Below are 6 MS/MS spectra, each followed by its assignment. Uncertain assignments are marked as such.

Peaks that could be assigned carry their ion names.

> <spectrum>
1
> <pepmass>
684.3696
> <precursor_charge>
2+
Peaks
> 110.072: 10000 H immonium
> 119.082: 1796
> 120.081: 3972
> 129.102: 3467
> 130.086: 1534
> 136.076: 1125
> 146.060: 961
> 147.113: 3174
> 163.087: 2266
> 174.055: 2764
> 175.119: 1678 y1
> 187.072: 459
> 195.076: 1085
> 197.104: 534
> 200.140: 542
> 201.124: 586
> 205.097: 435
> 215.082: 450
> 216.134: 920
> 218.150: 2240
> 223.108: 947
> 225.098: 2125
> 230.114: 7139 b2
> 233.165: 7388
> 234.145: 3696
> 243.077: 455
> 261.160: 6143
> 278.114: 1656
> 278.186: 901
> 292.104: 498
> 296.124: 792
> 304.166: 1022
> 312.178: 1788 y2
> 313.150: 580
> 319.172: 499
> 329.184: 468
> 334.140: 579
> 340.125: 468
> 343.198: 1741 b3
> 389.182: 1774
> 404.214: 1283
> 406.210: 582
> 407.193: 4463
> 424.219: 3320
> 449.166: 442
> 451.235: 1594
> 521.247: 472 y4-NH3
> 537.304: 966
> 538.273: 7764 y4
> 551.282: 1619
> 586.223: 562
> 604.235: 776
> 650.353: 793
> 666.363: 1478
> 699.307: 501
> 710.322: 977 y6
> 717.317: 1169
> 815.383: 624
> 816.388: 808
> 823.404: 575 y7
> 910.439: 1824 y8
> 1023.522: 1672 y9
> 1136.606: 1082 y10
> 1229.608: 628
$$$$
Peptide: TQILSLGDPEHR picked at isotope +2
Confidence: strong, 90%

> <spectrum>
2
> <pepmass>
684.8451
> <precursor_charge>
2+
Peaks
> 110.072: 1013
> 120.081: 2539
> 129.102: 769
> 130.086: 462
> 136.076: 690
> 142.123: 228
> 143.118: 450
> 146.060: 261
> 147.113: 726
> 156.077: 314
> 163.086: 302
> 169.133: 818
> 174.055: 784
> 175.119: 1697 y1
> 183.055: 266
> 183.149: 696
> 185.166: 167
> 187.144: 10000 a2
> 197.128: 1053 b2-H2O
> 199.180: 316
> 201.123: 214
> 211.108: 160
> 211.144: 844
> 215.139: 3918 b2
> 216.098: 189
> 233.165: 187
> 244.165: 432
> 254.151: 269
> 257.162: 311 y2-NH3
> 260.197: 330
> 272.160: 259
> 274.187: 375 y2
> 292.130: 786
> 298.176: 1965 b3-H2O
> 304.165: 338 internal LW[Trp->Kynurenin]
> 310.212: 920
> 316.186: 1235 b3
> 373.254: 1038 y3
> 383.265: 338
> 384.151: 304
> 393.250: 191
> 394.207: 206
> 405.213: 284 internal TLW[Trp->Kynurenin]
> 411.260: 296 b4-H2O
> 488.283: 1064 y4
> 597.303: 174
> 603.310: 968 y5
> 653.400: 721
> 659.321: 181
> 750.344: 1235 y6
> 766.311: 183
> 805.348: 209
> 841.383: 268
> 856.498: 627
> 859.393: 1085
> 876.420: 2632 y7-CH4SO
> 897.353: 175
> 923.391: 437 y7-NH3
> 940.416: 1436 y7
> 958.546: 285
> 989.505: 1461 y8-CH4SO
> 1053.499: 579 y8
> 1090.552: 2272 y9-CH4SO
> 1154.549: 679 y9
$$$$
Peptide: TLTLW[Trp->Kynurenin]M[Oxidation]DDVVR
Confidence: strong, 90%

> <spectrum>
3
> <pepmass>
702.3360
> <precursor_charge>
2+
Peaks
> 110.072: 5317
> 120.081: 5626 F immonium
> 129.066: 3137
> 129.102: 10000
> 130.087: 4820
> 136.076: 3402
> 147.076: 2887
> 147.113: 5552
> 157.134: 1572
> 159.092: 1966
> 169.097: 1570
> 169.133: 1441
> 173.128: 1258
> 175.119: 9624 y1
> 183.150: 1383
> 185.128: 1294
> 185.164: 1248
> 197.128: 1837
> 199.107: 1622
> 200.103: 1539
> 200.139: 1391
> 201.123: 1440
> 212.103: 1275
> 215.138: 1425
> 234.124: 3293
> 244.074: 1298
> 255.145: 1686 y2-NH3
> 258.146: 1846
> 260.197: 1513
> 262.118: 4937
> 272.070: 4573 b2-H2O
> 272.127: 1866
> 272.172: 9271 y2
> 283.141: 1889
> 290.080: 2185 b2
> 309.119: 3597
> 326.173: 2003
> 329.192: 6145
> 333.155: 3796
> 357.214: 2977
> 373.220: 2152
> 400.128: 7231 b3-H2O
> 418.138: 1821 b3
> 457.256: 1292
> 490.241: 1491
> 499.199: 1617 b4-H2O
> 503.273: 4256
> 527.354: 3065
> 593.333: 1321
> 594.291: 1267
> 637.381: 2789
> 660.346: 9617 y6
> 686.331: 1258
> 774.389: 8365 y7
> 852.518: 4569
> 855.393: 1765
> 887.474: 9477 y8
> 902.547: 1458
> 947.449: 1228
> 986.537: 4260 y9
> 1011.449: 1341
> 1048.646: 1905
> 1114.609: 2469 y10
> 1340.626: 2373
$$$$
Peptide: EC[Carbamidomethyl]QVINPGSFPR
Confidence: strong, 90%

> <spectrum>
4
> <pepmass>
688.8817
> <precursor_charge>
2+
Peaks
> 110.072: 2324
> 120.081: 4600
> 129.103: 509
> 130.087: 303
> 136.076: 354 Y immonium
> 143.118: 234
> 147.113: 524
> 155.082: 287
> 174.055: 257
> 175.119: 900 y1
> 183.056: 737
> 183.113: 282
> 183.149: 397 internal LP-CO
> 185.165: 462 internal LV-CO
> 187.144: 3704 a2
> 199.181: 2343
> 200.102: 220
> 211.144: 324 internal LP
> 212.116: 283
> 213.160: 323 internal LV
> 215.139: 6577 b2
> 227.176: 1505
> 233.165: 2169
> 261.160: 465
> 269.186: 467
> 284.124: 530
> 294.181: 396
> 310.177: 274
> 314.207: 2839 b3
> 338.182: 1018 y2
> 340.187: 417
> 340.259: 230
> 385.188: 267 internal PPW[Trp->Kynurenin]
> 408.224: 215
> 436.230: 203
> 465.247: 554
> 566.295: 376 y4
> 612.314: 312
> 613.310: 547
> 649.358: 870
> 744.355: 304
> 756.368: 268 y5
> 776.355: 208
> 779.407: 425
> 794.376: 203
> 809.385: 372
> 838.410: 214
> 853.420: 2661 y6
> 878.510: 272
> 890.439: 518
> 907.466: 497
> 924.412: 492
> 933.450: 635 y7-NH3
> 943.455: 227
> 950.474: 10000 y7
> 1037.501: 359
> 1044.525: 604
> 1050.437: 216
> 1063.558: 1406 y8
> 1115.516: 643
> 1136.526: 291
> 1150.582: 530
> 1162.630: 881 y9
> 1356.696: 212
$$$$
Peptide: TLVLPPW[Trp->Kynurenin]VEYR
Confidence: strong, 90%

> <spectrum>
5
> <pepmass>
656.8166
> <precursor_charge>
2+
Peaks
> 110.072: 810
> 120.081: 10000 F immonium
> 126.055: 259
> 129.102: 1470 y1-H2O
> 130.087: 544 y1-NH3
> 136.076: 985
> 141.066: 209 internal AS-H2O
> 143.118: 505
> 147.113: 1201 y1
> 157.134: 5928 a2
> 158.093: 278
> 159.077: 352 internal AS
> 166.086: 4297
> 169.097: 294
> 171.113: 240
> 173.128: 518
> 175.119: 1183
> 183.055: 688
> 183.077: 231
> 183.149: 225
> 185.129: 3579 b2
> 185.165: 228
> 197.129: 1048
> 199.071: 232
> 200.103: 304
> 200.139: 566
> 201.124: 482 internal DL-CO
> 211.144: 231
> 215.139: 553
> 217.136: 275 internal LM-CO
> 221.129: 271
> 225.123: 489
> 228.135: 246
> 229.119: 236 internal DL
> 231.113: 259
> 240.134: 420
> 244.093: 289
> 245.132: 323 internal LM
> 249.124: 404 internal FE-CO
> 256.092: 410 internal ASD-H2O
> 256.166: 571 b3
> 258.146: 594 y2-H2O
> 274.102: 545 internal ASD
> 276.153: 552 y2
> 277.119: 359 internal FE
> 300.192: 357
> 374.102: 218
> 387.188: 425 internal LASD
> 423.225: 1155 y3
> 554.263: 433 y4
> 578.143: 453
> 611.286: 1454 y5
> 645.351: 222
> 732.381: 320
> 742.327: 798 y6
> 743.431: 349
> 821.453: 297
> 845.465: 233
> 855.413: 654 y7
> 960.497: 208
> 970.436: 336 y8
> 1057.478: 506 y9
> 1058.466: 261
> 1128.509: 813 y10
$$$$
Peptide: ALASDLMGMFEK
Confidence: very strong, 99%

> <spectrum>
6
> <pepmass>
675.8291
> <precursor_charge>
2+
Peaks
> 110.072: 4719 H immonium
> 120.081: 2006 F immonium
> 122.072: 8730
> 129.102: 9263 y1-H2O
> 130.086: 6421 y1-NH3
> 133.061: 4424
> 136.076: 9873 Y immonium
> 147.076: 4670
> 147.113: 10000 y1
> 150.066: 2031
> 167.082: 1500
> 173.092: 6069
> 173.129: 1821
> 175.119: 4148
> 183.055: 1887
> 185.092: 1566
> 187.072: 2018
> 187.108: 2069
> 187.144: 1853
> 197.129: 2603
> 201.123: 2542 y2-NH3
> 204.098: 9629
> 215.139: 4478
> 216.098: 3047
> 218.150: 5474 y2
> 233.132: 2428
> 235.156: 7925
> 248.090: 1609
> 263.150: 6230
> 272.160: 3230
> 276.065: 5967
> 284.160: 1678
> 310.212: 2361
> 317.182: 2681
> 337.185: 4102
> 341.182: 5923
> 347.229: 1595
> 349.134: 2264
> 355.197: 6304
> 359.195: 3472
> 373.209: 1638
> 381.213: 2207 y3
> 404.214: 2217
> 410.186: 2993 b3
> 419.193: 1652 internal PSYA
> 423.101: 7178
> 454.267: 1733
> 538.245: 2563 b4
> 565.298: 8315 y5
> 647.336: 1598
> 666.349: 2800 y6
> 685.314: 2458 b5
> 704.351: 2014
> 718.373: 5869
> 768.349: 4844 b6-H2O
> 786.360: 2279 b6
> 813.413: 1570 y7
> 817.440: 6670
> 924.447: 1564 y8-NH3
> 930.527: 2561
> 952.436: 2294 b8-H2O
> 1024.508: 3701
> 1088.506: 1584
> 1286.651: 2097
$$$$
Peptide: [Formyl]-HIMQFTPSYAK
Confidence: moderate, 70%
Alternative assignments: something else (very weak, 30%)

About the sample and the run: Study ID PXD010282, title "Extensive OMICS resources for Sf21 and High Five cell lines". The study covers Spodoptera frugiperda and Trichoplusia ni. Protein digestion was performed with trypsin. Fragments with a clear isotope pattern were recalculated as singly charged ions.